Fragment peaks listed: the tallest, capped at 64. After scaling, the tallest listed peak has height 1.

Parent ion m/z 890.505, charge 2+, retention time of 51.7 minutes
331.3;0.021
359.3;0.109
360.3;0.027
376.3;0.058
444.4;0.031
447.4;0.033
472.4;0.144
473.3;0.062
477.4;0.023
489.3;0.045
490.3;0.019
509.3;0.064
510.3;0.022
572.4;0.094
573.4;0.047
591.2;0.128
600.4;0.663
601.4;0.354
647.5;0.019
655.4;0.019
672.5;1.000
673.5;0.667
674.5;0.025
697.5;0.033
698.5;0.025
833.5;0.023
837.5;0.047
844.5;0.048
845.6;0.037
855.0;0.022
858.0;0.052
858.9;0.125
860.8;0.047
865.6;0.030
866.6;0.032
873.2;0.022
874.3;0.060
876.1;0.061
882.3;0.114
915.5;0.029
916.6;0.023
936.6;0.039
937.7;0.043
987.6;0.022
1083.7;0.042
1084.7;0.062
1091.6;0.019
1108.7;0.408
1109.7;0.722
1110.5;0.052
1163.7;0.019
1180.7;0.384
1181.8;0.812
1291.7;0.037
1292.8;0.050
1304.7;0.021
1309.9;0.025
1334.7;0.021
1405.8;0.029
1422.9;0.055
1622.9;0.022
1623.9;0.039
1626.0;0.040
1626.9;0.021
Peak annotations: 376.3 is y1 +K[TMT6plex], 447.4 is y2 +A, 672.5 is y4 +PQ, 844.5 is y6 +GD, 915.5 is y7 +A, 1083.7 is y9 +PA, 1180.7 is y10 +P, 591.2 is y10^2+, 359.3 is b1 +[TMT6plex]-E, 472.4 is b2 +L, 600.4 is b3 +Q, 697.5 is b4 +P, 865.6 is b6 +PA, 936.6 is b7 +A, 1108.7 is b9 +GD, 655.4 is y4-NH3, 1163.7 is y10-NH3, 1291.7 is y11-NH3, 1091.6 is b9-NH3, 331.3 is a1, 444.4 is a2, 572.4 is a3, 837.5 is a6, 360.3 is b1 isotope, 473.3 is b2 isotope
Peptide call: [TMT6plex]-ELQPPAAGDPQAK[TMT6plex]
Confidence: 0.99
Calculated mass: 1778.9932 Da
Share of listed intensity explained: 47%
Cleavages seen: 9 of 12
Species: Homo sapiens

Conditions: organism=Homo sapiens. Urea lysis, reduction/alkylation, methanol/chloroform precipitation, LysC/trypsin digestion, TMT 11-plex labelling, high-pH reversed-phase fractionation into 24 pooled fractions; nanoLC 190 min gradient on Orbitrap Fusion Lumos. Recorded for this sample: run type: fraction series; strain: Jurkat; material: cells; health: T-cell acute lymphoblastic leukemia cell line; time: 4 hours; tmt channels: vehicle (DMSO) x3, ALV1 1 µM, ALV2 1 µM; fraction: 17. The proteins underwent trypsin digestion. Instrument: Orbitrap Fusion Lumos (fragmentation by CID). The fragment scans are low resolution (about ±0.5 m/z).